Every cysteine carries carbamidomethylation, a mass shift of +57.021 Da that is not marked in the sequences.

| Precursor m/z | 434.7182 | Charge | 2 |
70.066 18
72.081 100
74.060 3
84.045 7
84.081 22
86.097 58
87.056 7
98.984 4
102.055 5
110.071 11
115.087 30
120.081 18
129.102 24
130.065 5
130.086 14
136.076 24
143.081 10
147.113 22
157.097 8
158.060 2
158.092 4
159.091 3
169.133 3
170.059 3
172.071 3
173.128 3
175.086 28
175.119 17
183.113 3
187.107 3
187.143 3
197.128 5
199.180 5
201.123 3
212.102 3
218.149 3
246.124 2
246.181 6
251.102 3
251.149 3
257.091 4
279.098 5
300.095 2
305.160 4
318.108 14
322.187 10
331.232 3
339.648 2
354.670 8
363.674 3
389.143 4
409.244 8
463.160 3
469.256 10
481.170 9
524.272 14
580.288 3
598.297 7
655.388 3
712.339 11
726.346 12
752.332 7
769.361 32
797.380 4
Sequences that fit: {"VGNEFFR": 0.99}
PTMs: none; Calculated monoisotopic mass: 867.4239 Da; Precursor mass error: -2.4 ppm; Share of listed intensity explained: 40%; Bonds covered: 6 of 6; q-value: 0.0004; Observed mass: 867.422 Da; Residues the ladder does not order: none
Interpreted peaks: 72.081 is imm V; 84.045 is imm E-H2O; 87.056 is imm N; 102.055 is imm E; 120.081 is imm F; 129.102 is a(2); 157.097 is b(2); 158.092 is y(1)-NH3; 175.119 is y(1); 305.160 is y(2)-NH3; 322.187 is y(2); 469.256 is y(3); 580.288 is y(4)-H2O; 598.297 is y(4); 712.339 is y(5); 752.332 is y(6)-NH3; 769.361 is y(6)

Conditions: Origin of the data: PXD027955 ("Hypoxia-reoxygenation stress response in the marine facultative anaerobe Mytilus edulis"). The analysed material came from Mytilus edulis. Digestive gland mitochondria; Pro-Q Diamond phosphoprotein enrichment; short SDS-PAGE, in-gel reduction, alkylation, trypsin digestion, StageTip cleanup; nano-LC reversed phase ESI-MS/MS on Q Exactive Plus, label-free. Sample conditions: material: digestive gland mitochondria; extract: phosphoprotein enrichment; treatment: hypoxia-reoxygenation (10 min anoxia, 15 min reoxygenation). Digestion of the proteins employed trypsin.